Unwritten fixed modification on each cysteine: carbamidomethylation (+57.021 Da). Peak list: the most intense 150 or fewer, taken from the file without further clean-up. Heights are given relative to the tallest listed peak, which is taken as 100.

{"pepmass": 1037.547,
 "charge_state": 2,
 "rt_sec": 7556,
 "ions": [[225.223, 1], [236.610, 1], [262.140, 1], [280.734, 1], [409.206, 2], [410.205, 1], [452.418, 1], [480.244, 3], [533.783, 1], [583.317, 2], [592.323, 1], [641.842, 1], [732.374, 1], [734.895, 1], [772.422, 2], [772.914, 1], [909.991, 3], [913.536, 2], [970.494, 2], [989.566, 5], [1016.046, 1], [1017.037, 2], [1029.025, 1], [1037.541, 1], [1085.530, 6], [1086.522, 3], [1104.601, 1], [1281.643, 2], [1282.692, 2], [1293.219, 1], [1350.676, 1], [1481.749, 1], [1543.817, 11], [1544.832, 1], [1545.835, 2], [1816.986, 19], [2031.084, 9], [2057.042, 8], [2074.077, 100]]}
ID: [Carbamyl]-VDVRDATGIDPVSLIAFDK [35%]; else anything else [65%]
Observed mass: 2073.079 Da
Peak assignments:
- y2+, 262.140
- y3+, 409.206
- y3+ isotope, 410.205
- y4+, 480.244
- b14-H2O++, 732.374
- b9+, 970.494
- y9+, 989.566
- parent-NH3++, 1029.025
- parent++, 1037.541
- b10+, 1085.530
- y10+, 1104.601
- b12+, 1281.643
- b13-H2O+, 1350.676
- b14+, 1481.749
- y15-H2O+, 1543.817
- y15-H2O+ isotope, 1544.832
- y17+, 1816.986
- parent+, 2074.077

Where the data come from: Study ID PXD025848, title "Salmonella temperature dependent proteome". Species of origin: Salmonella enterica subsp. enterica serovar Typhimurium str. 14028S. Protease: trypsin. Instrument of acquisition: Q Exactive.